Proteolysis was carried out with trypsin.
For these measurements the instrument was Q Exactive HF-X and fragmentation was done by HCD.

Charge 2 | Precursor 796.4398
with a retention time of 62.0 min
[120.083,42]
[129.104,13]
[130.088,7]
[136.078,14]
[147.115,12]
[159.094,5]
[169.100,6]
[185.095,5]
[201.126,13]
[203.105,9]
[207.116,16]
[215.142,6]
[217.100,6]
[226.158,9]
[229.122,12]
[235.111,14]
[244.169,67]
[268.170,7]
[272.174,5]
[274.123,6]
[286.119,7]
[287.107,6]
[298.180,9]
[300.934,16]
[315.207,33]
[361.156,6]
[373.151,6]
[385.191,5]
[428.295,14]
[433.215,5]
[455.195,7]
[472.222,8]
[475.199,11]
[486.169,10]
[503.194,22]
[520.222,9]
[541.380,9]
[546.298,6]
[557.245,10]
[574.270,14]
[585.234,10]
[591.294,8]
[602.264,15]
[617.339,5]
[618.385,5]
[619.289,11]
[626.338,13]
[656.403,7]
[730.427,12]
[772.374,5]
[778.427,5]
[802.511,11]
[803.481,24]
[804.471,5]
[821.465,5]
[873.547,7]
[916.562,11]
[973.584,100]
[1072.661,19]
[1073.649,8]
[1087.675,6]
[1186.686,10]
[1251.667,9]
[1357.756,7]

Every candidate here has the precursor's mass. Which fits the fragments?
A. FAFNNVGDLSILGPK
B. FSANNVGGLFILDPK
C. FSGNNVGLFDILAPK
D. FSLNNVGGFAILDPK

C.

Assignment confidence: very strong, 99%
Assigned peaks: y1 = 147.115; y2 = 244.169; y3 = 315.207; y4 = 428.295; y5 = 541.380; y6 = 656.403; y7 = 803.481; y8 = 916.562; y9 = 973.584; y10 = 1072.661; y11 = 1186.686; y13 = 1357.756; b2 = 235.111; b5 = 520.222; b6 = 619.289; y1-H2O = 129.104; y1-NH3 = 130.088; y2-H2O = 226.158; y3-NH3 = 298.180; b2-H2O = 217.100; b3-H2O = 274.123; b5-NH3 = 503.194; b6-NH3 = 602.264; b8-NH3 = 772.374; a2 = 207.116; a6 = 591.294; internal AP = 169.100; internal DI-CO = 201.126; internal DI = 229.122; internal GNN = 286.119; internal SGNN = 373.151; internal GNNV = 385.191; internal GLFD = 433.215; Imm-F = 120.083